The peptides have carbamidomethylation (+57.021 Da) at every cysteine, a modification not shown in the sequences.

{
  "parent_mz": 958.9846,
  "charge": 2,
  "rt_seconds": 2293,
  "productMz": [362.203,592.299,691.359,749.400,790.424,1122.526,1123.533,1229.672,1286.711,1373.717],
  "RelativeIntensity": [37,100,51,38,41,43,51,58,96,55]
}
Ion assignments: y4+ (362.203), y6+ (592.299), y7+ (691.359), y8+ (790.424), y12+ (1229.672), y13+ (1286.711), y14+ (1373.717)
Best candidate: LSNNDSGPQTIVVTEGASK
Chance of being right: 0.90
Formula: C79H133N23O32
Theoretical neutral mass: 1915.9487 Da
Precursor error: +3.1 ppm
Source protein: Uncharacterized protein (BruAb1_1321, Q57CH9)
Taxon: Brucella abortus
Precursor neutral mass: 1915.955 Da

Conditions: Sample source (organism): Brucella abortus. The sample: strain: 104-M; material: cells. Protease: trypsin. Acquisition was done on Q Exactive.